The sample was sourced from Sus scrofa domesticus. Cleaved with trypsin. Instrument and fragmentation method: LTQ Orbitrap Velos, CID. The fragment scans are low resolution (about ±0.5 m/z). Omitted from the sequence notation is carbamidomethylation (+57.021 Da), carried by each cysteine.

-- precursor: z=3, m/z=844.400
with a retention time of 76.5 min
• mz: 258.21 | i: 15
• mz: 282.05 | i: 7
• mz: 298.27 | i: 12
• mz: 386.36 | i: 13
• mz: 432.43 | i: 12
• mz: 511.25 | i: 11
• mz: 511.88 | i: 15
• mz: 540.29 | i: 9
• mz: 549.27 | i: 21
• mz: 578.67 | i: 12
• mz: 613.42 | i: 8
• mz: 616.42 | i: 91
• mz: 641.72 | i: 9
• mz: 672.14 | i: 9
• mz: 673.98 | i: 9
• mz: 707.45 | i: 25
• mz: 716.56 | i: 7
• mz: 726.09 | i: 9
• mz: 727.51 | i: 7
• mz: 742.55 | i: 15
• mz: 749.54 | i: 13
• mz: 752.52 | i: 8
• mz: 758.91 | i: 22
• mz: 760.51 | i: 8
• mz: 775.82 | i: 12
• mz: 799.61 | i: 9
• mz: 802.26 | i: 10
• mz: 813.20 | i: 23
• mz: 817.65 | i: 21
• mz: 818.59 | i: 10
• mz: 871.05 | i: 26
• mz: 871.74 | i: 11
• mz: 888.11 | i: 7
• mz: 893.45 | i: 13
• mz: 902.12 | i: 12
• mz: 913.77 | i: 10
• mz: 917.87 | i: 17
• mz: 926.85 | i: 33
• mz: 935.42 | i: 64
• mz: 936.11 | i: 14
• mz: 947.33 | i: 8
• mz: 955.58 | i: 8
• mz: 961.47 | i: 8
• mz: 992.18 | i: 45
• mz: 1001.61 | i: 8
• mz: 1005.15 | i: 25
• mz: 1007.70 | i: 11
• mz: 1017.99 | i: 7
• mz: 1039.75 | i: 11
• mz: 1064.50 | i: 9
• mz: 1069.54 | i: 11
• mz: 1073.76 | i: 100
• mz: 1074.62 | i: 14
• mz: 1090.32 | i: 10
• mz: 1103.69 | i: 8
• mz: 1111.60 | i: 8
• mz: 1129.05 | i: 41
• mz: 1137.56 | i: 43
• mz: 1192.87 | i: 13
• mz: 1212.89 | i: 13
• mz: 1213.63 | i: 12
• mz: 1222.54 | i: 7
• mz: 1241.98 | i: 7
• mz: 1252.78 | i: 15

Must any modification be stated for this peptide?
No.

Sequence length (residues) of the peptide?
Length: 22 residues.

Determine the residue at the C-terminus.
Arginine (R).

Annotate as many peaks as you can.
258.21: b2, 386.36: b3, 432.43: y4, 549.27: b4, 613.42: y11^2, 707.45: y6, 727.51: b12^2, 758.91: y20^3, 871.05: y16^2, 893.45: y8, 935.42: y17^2, 992.18: y18^2, 1073.76: y19^2, 1137.56: y20^2

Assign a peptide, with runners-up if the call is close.
1. AWQYLEDETLGFGKSVCDSLGR, probability 99%